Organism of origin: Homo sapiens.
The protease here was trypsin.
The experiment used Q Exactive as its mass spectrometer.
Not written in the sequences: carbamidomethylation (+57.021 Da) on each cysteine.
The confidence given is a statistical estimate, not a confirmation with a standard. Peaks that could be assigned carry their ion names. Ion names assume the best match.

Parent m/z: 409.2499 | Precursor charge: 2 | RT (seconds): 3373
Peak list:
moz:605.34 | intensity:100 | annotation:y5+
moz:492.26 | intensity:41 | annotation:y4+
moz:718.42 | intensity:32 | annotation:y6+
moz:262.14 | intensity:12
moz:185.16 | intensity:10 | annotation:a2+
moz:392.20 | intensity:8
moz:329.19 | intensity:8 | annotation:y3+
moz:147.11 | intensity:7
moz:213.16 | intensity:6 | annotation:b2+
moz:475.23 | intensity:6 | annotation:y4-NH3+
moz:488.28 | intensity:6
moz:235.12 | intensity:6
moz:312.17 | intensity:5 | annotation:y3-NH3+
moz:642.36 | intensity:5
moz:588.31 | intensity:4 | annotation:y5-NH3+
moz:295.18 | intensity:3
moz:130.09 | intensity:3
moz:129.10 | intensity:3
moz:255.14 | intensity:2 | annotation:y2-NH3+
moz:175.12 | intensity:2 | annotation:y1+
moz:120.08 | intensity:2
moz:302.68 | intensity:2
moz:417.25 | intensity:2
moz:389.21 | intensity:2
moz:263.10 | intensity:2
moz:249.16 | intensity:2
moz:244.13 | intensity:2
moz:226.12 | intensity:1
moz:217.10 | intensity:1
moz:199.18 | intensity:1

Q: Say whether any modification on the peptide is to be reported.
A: Nope.

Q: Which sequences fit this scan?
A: VLLYGPR, confident

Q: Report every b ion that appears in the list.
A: b2.